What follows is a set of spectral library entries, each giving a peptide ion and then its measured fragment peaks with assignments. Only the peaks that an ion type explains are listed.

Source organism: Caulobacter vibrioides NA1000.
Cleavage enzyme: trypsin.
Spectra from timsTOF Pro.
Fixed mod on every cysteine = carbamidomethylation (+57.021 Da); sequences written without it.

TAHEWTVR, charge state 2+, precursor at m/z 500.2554
1. {375.241, 7} <y3>
2. {439.191, 4} <b4>
3. {544.288, 4} <y4-NH3>
4. {561.316, 27} <y4>
5. {690.355, 56} <y5>
6. {827.419, 100} <y6>
7. {898.450, 27} <y7>
Confidence: 0.99

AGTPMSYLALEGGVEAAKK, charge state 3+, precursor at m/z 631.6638
1. {382.143, 3} <int MSY>
2. {417.284, 4} <y4>
3. {501.288, 13} <y10^2>
4. {546.325, 9} <y5>
5. {592.281, 3} <int PMSYL>
6. {645.397, 5} <y6>
7. {663.315, 15} <int PMSYLA>
8. {690.291, 8} <b7-H2O>
9. {702.413, 11} <y7>
10. {759.435, 51} <y8>
11. {783.907, 4} <y15^2>
12. {803.379, 6} <b8-H2O>
13. {874.411, 14} <b9-H2O>
14. {888.481, 19} <y9>
15. {987.502, 3} <b10-H2O>
16. {1001.566, 10} <y10>
17. {1072.597, 8} <y11>
18. {1435.780, 13} <y14>
19. {1645.881, 3} <y16-H2O>
20. {1663.871, 100} <y16>
21. {1764.919, 9} <y17>
22. {1803.928, 7} <y18-H2O>
23. {1821.959, 6} <y18>
Confidence: 0.99

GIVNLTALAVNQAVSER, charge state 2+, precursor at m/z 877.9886
1. {391.196, 59} <y3>
2. {480.278, 25} <b5-NH3>
3. {490.265, 33} <y4>
4. {497.303, 35} <b5>
5. {561.299, 27} <y5>
6. {581.338, 29} <b6-NH3>
7. {598.354, 28} <b6>
8. {651.377, 17} <b7-H2O>
9. {652.377, 26} <b7-NH3>
10. {669.389, 36} <b7>
11. {782.468, 68} <b8>
12. {803.403, 55} <y7>
13. {902.467, 42} <y8>
14. {952.585, 36} <b10>
15. {973.503, 100} <y9>
16. {1086.586, 70} <y10>
17. {1258.689, 65} <y12>
Confidence: 0.99